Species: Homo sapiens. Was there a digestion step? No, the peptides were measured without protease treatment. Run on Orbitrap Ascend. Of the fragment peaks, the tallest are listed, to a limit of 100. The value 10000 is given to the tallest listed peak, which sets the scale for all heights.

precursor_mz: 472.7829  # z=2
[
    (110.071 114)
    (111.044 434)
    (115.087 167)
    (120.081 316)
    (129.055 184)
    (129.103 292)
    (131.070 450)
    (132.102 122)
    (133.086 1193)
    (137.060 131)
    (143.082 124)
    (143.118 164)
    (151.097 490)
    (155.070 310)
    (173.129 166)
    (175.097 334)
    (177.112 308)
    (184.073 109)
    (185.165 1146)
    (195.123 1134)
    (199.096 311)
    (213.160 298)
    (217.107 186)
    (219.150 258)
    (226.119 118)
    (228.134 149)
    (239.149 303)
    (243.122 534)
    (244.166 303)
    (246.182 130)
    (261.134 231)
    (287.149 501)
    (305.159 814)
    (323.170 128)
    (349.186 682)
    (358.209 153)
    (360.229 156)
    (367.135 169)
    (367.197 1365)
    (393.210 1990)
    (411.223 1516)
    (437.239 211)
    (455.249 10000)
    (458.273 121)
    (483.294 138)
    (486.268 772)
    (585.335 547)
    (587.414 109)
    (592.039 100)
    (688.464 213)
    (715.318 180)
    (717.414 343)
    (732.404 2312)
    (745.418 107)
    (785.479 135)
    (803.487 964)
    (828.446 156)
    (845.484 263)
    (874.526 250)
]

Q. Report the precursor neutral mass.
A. 943.551 Da, found by subtracting 1.00728 from the m/z and multiplying the difference by 2.

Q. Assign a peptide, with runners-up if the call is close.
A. VIFVGANPK
Confidence: confident

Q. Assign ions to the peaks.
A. 120.081 Imm-F | 129.103 y1-H2O | 185.165 a2 | 213.160 b2 | 244.166 y2 | 358.209 y3 | 360.229 b3 | 486.268 y5 | 585.335 y6 | 732.404 y7 | 845.484 y8

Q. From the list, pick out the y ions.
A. y2, y3, y5, y6, y7 and y8.